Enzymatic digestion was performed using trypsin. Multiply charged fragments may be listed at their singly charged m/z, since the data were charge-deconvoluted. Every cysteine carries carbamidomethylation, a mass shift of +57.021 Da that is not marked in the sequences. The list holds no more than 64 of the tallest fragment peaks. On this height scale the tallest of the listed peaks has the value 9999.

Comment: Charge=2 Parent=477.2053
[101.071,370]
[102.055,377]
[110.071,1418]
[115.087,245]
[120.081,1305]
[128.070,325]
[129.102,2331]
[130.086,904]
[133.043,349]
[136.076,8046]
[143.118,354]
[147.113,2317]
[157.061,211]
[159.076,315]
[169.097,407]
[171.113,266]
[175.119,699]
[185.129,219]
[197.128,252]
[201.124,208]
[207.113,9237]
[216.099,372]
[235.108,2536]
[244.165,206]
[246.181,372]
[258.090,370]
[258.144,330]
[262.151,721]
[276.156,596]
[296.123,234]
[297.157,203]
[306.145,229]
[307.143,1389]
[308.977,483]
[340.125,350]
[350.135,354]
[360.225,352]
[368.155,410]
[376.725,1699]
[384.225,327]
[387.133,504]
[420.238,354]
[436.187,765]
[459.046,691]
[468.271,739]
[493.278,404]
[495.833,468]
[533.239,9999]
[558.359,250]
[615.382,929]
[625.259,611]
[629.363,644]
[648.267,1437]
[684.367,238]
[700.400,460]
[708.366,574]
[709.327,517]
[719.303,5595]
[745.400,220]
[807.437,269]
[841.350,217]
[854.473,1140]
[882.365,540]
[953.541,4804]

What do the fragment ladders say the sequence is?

The precursor ion at m/z 477.2053 carries charge 2+, so its neutral mass is 952.396 Da.

Starting from water plus a proton (19.018), the y series reads from the C-terminus:
y1 147.113: +128.095 = K
y2 276.156: +129.043 = E
y3 436.187: +160.031 = C(+57.02)
y4 533.239: +97.052 = P
y5 648.267: +115.028 = D
y6 719.303: +71.036 = A
y7 882.365: +163.062 = Y
Remaining mass between the last y ion and MH+: 71.04 = A

b ladder from the N-terminus, baseline proton = 1.007:
b2 235.108: +234.101 = a gap that fits A + Y, or F + S, or H + P (order open)
b3 306.145: +71.037 = A

So the match is AYADPCEK, and its mass works out to 952.396 Da.

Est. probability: 0.99
Peak labels: {"E immonium": 102.055, "y1-H2O": 129.102, "y1-NH3": 130.086, "C(cam) immonium": 133.043, "Y immonium": 136.076, "y1": 147.113, "a2": 207.113, "b2": 235.108, "int PC": 258.090, "y2-H2O": 258.144, "y2": 276.156, "b3": 306.145, "int YAD": 350.135, "int PCE": 387.133, "y3": 436.187, "y4": 533.239, "y5": 648.267, "y6": 719.303, "y7": 882.365}